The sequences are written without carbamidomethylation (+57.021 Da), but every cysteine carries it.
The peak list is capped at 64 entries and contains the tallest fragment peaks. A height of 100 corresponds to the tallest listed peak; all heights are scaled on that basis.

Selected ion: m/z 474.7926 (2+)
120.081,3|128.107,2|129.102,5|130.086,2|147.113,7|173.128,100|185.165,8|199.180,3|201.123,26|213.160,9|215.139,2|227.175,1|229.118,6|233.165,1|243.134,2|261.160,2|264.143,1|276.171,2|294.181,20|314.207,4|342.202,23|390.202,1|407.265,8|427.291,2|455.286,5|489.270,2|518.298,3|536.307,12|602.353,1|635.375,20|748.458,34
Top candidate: SLLVEIFK
Match confidence: very strong, 99%
Other contenders: -
Modifications: none
Formula: C46H77N9O12
Calculated mass: 947.5692 Da
Precursor mass error: +1.6 ppm
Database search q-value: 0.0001
Source protein: Rab family GTPase (EHI_005460, A0A8U0WP83)
Location: 165-172
Taxon: Entamoeba histolytica
Order taken from the database: S1-L2
Peaks accounted for: a2 = 173.128, y6 = 748.458, b2 = 201.123, int(LVE) = 342.202, y5 = 635.375, y2 = 294.181, y4 = 536.307, int(LV) = 213.160, y3 = 407.265, int(LV-CO) = 185.165, y1 = 147.113, int(VE) = 229.118, int(LLVE) = 455.286, y1-H2O = 129.102, b3 = 314.207, imm F = 120.081, y4-H2O = 518.298, int(LL-CO) = 199.180, y2-H2O = 276.171, int(EI) = 243.134, y1-NH3 = 130.086, int(VEIF) = 489.270, int(EI-CO) = 215.139, int(IF) = 261.160, int(LL) = 227.175, int(IF-CO) = 233.165, int(EIF) = 390.202

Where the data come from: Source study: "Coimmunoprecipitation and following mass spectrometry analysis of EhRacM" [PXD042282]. The origin of the sample is Entamoeba histolytica HM-1:IMSS. Recorded for this sample: strain: HM-1:IMSS; material: trophozoites; genotype: empty vector (pEhEx-HA mock); treatment: DSP crosslinking; medium: BIS medium; extract: anti-HA co-immunoprecipitation eluate. Digested with trypsin. Which instrument? Orbitrap Fusion Lumos.